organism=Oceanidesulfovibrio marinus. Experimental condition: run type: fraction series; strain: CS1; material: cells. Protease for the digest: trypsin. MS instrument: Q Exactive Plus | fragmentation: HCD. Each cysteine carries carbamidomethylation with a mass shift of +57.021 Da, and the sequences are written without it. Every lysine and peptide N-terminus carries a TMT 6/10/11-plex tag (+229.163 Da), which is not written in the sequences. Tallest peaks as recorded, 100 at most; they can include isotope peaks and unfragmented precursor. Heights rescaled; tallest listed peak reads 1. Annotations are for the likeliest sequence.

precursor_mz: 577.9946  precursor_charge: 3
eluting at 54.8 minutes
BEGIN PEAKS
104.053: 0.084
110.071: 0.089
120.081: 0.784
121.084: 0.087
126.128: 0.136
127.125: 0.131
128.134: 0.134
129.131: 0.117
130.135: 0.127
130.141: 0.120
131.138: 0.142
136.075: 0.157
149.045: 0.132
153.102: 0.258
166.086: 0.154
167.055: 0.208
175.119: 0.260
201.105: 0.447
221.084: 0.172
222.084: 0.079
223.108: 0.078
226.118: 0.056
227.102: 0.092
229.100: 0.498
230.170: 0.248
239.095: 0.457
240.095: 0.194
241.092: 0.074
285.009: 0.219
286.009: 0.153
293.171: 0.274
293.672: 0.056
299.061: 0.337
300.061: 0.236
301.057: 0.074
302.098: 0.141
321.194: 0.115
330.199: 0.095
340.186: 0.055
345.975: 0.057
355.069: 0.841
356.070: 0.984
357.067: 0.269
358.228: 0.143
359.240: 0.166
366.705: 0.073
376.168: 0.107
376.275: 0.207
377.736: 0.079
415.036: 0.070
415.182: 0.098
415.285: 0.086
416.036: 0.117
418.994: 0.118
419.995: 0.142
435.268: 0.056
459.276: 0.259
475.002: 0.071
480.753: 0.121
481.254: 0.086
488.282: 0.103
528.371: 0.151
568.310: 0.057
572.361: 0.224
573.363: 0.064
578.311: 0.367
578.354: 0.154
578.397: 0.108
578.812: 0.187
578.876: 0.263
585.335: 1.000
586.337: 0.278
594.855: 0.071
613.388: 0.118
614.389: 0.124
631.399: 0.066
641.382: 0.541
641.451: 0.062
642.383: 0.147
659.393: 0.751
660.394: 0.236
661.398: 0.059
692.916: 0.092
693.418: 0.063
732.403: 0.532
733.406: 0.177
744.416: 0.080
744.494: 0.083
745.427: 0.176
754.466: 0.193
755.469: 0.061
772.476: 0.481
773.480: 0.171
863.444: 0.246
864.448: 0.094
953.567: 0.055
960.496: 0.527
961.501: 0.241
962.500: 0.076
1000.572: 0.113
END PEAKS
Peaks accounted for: 175.119: y(1) +R; 359.240: y(3) +LA; 488.282: y(4) +E; 585.335: y(5) +P; 293.171: y(5)++; 732.403: y(6) +F; 366.705: y(6)++; 863.444: y(7) +M; 960.496: y(8) +P; 480.753: y(8)++; 358.228: b(1) +Q; 459.276: b(2) +T; 572.361: b(3) +L; 659.393: b(4) +S; 772.476: b(5) +L; 1000.572: b(7) +PM; 568.310: y(5)-NH3; 641.382: b(4)-H2O; 754.466: b(5)-H2O; 631.399: a(4); 201.105: int PM-CO; 227.102: int PE; 229.100: int PM; 340.186: int PEL; 376.168: int PMF; 104.053: imm(M); 120.081: imm(F); 230.170: intact tag; 126.128: tag reporter; 127.125: tag reporter; 128.134: tag reporter; 129.131: tag reporter; 130.135: tag reporter; 130.141: tag reporter; 131.138: tag reporter; 121.084: imm(F) isotope; 293.672: y(5)++ isotope; 481.254: y(8)++ isotope; 573.363: b(3) isotope; 586.337: y(5) isotope; 642.383: b(4)-H2O isotope; 660.394: b(4) isotope; 661.398: b(4) 2nd isotope; 733.406: y(6) isotope; 755.469: b(5)-H2O isotope; 773.480: b(5) isotope; 864.448: y(7) isotope; 961.501: y(8) isotope; 962.500: y(8) 2nd isotope
Sequence: QTLSLPMFPELAR, confident, 99%
Formula: C76[13C]4H131N18[15N]O21S; From protein: DegT/DnrJ/EryC1/StrS family aminotransferase (E8L03_01805, A0ABX6NAX2); Residues: 340-352; Taxon: Oceanidesulfovibrio marinus; Precursor neutral mass: 1730.962 Da